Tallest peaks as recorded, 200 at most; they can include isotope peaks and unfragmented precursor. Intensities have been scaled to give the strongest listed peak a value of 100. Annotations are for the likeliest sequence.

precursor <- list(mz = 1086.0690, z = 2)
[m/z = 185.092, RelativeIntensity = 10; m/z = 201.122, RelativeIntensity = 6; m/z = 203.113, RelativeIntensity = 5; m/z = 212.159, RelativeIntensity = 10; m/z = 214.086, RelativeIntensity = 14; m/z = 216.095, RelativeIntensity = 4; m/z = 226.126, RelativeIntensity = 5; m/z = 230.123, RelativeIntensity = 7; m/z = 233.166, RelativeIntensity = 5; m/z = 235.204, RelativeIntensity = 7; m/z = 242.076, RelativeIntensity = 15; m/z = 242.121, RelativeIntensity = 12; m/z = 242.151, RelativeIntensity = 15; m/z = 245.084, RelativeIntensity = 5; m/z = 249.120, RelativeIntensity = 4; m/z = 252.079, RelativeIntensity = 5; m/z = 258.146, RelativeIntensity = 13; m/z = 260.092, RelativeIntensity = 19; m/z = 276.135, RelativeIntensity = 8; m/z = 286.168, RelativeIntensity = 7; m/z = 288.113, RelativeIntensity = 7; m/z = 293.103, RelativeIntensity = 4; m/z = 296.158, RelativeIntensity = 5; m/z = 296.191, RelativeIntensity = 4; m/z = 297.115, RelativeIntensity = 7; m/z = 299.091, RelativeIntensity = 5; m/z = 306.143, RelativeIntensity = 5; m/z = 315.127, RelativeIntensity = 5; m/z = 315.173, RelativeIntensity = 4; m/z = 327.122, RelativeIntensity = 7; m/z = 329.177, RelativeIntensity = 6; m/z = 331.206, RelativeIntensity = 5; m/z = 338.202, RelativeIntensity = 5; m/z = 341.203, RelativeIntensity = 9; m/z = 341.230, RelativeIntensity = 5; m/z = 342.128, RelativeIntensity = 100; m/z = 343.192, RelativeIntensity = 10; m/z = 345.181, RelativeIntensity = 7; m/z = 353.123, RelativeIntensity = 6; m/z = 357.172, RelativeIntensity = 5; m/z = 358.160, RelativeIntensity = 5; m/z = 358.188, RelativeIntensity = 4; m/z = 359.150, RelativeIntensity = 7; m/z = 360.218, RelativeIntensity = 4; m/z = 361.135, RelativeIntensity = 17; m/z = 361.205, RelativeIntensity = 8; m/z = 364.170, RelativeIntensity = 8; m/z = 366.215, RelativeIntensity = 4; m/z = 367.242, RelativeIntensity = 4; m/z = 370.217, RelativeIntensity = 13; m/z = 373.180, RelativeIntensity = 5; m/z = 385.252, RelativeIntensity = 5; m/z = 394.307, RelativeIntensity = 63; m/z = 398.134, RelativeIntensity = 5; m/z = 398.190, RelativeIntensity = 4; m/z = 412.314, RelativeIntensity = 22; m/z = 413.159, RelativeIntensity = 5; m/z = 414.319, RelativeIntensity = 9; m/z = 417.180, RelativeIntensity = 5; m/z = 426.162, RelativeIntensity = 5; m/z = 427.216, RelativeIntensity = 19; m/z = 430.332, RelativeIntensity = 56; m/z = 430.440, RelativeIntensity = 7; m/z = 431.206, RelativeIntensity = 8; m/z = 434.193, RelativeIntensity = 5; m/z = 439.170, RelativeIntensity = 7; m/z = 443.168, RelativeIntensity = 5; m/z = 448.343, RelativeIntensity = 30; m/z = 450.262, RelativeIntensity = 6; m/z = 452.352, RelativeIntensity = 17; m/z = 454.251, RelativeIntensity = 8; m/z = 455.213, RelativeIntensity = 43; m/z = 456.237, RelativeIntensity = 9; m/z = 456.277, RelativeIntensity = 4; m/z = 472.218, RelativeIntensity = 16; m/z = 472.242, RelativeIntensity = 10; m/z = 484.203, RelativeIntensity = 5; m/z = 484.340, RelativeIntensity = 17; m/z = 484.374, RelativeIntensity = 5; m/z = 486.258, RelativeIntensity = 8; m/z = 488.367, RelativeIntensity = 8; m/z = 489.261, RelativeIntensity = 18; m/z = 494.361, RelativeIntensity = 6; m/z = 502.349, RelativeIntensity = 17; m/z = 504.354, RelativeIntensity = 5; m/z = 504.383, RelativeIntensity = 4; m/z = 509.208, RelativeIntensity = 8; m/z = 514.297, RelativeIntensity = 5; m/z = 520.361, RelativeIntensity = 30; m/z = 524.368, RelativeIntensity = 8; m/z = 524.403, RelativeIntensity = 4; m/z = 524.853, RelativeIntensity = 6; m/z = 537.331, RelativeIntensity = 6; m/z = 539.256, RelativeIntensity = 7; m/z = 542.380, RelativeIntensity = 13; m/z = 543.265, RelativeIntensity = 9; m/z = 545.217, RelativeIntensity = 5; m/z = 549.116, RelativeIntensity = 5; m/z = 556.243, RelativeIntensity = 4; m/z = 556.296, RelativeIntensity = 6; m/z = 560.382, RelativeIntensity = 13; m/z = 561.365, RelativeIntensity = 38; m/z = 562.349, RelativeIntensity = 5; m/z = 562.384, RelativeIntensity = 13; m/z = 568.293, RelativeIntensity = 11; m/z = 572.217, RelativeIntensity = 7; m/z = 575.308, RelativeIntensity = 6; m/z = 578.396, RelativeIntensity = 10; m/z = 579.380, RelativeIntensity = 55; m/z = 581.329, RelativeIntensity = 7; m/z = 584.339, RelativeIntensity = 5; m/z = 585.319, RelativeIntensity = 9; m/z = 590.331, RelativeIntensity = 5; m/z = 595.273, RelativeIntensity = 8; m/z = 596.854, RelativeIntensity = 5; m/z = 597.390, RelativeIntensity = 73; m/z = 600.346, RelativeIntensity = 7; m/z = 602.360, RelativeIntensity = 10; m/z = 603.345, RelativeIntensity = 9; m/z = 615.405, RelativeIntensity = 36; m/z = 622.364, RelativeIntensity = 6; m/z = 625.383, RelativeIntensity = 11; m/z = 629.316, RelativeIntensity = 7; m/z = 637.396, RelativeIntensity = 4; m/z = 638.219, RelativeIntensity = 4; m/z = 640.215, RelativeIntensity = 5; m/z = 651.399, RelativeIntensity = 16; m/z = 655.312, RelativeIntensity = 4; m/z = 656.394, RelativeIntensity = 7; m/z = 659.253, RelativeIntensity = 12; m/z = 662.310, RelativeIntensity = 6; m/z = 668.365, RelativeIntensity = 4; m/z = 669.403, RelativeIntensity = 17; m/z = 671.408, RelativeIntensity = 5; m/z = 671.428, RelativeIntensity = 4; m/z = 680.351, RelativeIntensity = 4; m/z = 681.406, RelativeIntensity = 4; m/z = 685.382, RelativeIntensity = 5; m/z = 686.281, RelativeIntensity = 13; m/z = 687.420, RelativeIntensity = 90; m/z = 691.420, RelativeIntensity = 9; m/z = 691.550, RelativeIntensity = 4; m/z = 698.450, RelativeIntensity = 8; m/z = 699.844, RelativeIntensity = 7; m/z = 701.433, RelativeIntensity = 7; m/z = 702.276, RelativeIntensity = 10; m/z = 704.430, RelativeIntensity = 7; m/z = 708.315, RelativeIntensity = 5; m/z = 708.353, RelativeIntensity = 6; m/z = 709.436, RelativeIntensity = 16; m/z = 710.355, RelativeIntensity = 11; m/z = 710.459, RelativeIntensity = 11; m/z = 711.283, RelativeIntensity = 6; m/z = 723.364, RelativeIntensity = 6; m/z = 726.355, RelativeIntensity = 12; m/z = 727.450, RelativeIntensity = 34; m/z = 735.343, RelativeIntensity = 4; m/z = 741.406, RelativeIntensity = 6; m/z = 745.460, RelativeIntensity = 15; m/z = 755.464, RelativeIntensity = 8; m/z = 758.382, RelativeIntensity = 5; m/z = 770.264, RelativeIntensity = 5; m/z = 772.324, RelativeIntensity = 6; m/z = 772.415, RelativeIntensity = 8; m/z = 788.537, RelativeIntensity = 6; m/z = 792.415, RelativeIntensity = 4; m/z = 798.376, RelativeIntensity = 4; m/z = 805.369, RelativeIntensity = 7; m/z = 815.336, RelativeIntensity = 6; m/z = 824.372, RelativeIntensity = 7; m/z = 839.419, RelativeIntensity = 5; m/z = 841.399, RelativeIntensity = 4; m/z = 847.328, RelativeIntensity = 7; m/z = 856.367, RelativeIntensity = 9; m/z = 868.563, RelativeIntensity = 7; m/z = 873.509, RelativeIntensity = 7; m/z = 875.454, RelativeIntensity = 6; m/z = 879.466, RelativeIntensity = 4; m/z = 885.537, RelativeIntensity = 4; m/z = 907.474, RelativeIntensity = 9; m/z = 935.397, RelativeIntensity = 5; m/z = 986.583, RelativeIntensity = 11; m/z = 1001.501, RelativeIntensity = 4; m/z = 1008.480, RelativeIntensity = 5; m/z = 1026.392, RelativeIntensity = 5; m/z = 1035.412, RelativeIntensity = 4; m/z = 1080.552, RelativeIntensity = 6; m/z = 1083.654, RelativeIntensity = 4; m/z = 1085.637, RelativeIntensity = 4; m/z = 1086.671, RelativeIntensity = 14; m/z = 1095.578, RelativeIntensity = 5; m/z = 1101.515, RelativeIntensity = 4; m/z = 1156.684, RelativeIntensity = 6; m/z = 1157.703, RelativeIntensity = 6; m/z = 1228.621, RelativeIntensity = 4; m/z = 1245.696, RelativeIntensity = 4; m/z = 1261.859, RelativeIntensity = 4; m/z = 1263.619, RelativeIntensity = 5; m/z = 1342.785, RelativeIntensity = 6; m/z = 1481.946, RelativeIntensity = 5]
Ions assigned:
- y3+, 361.205
- y4+, 489.261
- y5+, 602.360
- y6+, 701.433
- y8+, 873.509
- y9+, 986.583
- y11+, 1156.684
- y12++, 622.364
- b2+, 260.092
- b3+, 361.135
- b7+, 815.336
- y3-H2O+, 343.192
- y4-NH3+, 472.242
- y5-H2O+, 584.339
- y5-NH3+, 585.319
- b2-H2O+, 242.076
Interpretation: [Carbamyl]-DTTPDELLSAVLTAVLQDVK (confidence 40%) or other (confidence 60%)
Precursor neutral mass: 2170.123 Da

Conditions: The material is from Rattus norvegicus. Recorded for this sample: strain: Sprague-Dawley; material: liver tissue. The peptides result from digestion with trypsin. Recorded on impact II.